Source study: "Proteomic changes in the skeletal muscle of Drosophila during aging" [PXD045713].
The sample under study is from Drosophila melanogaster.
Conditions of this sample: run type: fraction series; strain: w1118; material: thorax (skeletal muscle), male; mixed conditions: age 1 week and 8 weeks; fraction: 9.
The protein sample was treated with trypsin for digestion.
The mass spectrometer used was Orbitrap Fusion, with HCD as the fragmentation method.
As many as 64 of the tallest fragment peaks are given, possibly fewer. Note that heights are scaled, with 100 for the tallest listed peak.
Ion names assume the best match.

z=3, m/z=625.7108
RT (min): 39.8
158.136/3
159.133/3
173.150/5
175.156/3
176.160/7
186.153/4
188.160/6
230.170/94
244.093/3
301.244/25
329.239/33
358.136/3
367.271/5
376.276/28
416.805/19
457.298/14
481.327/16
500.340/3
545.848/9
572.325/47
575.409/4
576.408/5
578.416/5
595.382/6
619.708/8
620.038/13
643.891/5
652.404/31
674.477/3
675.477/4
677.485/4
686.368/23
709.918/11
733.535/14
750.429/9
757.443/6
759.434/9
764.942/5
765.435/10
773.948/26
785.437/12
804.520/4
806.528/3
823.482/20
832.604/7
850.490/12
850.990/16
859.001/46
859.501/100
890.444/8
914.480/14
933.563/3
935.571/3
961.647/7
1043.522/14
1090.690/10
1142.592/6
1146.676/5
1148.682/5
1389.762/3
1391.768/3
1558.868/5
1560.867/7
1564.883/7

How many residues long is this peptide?
Its length is 10 residues.

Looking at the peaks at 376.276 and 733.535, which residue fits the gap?
The residue matching the gap of 357.259 is lysine (K) with a TMT 6/10/11-plex tag, residue mass 357.258.

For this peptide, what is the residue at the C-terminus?
K = lysine.

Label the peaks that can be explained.
376.276: y1; 733.535: y2; 367.271: y2++; 832.604: y3; 416.805: y3++; 961.647: y4; 481.327: y4++; 1090.690: y5; 545.848: y5++; 595.382: y6++; 652.404: y7++; 709.918: y8++; 773.948: y9++; 329.239: b1; 457.298: b2; 572.325: b3; 686.368: b4; 785.437: b5; 914.480: b6; 1043.522: b7; 1142.592: b8; 750.429: b9++; 643.891: y7-NH3++; 764.942: y9-H2O++; 765.435: y9-NH3++; 301.244: a1; 757.443: a5; 619.708: precursor-H2O+++; 620.038: precursor-NH3+++; 244.093: internal QD; 358.136: internal QDN; 230.170: tag ion

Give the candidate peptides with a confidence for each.
(+229.16)-VQDNVEEVK(+229.16)K(+229.16)
Conf.: confident, 99%